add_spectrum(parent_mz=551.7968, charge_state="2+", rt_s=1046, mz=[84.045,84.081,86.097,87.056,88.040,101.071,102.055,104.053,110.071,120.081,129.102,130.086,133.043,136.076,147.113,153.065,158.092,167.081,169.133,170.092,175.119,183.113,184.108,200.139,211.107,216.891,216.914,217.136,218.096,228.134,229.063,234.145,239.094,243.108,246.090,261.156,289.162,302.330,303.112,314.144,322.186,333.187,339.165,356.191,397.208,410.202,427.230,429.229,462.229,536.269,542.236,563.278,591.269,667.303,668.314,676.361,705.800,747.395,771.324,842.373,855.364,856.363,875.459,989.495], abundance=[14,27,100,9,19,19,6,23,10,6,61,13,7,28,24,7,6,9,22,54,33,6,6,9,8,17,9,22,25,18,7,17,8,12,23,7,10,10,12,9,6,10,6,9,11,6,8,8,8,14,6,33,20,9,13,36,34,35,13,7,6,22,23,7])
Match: INQALTESAR
Estimated confidence: confident
Runners-up: nothing close
Molecular formula: C45H79N15O17 | Calculated mass: 1101.5778 Da | Precursor mass error: +1.1 ppm | Matched intensity: 39% | Bond coverage: 8 of 9 | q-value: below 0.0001 | Neutral mass: 1101.579 Da
Peaks accounted for:
y1: 175.12
y3: 333.19
y4: 462.23
y5: 563.28
y6: 676.36
y7: 747.40
y8: 875.46
y9: 989.50
b2: 228.13
b3: 356.19
b4: 427.23
y1-NH3: 158.09
y8-H2O^2+: 429.23
b2-NH3: 211.11
b3-NH3: 339.17
b4-NH3: 410.20
a2: 200.14
internal NQA: 314.14
Imm-E-H2O: 84.05
Imm-L/I: 86.10
Imm-N: 87.06
Imm-Q: 101.07
Imm-E: 102.06
Probable co-eluting peptide: NMGMMGSGTSK, 2+, precursor 550.73. Ions: y1 147.11, y2 234.15, b2 246.09, b3 303.11, y6 536.27, y7 667.30, y9 855.36

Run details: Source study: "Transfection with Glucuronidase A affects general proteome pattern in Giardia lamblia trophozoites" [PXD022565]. Material from Giardia duodenalis assemblage B was analysed. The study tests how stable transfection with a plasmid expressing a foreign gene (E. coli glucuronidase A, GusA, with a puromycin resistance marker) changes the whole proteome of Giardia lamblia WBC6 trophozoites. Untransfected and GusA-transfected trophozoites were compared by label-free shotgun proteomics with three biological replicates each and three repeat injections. Recorded for this sample: strain: WBC6; material: trophozoites; genotype: wild type (untransfected); medium: modified TYI-S-33. Protein cleavage by trypsin. Instrument: Q Exactive HF, HCD.